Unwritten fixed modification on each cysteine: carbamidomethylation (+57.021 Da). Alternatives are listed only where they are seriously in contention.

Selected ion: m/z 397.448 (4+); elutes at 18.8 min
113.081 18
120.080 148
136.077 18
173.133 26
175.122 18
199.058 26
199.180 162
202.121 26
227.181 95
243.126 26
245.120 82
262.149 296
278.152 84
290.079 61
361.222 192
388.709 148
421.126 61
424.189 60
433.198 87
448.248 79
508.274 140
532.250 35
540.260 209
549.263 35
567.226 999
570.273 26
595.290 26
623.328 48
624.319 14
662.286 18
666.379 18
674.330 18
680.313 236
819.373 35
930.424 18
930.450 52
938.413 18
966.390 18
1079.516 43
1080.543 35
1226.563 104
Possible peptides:
1. LM(ox)HTHQTVDFVSR: 98%
Modified residues: oxidation on M2 | Share of listed intensity explained: 38% | Bond coverage: 7 of 12 | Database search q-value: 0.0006 | Neutral mass: 1585.763 Da | Stretches of unproven order: L1-H3, T4-T7
Annotation:
113.081 18 unassigned
120.080 148 immonium F
136.077 18 unassigned
173.133 26 unassigned
175.122 18 y1
199.058 26 unassigned
199.180 162 unassigned
202.121 26 unassigned
227.181 95 unassigned
243.126 26 unassigned
245.120 82 y2-NH3
262.149 296 y2
278.152 84 unassigned
290.079 61 unassigned
361.222 192 y3
388.709 148 unassigned
421.126 61 unassigned
424.189 60 b7-H2O++
433.198 87 b7++
448.248 79 unassigned
508.274 140 y4
532.250 35 unassigned
540.260 209 b9++
549.263 35 unassigned
567.226 999 unassigned
570.273 26 unassigned
595.290 26 y10++
623.328 48 y5
624.319 14 unassigned
662.286 18 unassigned
666.379 18 unassigned
674.330 18 unassigned
680.313 236 unassigned
819.373 35 unassigned
930.424 18 unassigned
930.450 52 unassigned
938.413 18 unassigned
966.390 18 unassigned
1079.516 43 b9
1080.543 35 unassigned
1226.563 104 b10

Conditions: The protein sample was treated with trypsin for digestion.